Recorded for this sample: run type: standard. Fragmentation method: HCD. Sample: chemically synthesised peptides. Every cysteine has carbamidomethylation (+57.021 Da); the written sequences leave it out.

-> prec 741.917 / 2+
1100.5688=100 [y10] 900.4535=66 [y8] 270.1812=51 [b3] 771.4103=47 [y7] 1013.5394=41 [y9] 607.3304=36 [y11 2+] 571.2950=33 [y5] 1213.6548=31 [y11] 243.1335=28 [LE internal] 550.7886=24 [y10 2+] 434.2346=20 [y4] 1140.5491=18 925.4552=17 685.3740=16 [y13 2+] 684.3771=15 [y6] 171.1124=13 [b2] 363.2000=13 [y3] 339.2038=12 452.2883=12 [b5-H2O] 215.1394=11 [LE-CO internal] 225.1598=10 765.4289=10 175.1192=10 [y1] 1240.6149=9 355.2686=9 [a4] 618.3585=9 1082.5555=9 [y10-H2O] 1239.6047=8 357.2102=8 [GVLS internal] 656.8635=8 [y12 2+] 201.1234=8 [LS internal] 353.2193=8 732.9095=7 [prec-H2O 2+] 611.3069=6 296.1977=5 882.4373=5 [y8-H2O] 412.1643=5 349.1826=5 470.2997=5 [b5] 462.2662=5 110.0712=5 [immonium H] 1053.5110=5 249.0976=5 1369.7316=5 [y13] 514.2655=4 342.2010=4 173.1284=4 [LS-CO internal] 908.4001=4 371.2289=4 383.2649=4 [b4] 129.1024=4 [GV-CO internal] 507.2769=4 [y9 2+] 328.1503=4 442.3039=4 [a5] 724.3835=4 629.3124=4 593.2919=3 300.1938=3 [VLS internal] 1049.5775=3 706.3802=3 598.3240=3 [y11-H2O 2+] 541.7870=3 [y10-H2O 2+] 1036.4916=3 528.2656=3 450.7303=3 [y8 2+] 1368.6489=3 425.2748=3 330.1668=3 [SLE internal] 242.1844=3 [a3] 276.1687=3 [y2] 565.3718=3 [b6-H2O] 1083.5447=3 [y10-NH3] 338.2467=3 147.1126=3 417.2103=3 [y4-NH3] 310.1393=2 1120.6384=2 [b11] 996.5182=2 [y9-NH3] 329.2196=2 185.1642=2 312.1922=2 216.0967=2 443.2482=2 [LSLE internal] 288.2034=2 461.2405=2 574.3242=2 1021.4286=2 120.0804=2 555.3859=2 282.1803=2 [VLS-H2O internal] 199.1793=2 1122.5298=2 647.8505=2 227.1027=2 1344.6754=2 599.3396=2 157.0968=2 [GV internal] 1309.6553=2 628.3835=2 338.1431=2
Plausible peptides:
1. IGVLSLESLHASTR (near certain)
PTMs: none
Molecular formula: C64H111N19O21
Calculated mass: 1481.8202 Da
Matched intensity: 75%
Bonds covered: 13 of 13
Measured neutral mass: 1481.819 Da
Residues whose order the peaks leave open: none